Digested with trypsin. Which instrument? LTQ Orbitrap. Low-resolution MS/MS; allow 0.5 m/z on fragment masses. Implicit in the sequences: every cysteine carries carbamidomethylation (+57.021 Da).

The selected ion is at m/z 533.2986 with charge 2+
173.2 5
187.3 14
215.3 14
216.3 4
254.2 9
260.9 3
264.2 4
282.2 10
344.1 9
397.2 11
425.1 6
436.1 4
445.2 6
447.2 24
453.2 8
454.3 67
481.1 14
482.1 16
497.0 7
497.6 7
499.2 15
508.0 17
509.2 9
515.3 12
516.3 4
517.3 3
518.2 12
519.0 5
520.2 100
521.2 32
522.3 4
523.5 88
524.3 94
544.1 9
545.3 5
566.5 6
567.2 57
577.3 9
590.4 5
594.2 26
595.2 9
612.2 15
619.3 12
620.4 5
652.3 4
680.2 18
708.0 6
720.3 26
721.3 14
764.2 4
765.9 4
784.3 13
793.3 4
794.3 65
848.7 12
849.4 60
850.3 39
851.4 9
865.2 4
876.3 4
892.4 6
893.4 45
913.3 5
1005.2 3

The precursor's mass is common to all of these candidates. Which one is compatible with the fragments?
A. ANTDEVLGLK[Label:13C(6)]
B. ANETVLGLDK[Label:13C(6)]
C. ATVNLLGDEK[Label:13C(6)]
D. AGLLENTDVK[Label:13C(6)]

The answer is ATVNLLGDEK[Label:13C(6)], option C. Matching b and y ions: 3 for A, 3 for B, 14 for C and 2 for D.

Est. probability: 99%
Explained peaks: 254.2 [b3-H2O], 282.2 [y2], 397.2 [y3], 436.1 [y4-H2O], 447.2 [y8++], 454.3 [y4], 481.1 [b5-H2O], 482.1 [b5-NH3], 497.6 [y9++], 499.2 [b5], 524.3 [prec-H2O++], 567.2 [y5], 594.2 [b6-H2O], 612.2 [b6], 652.3 [b7-NH3], 680.2 [y6], 784.3 [b8], 794.3 [y7], 893.4 [y8], 913.3 [b9]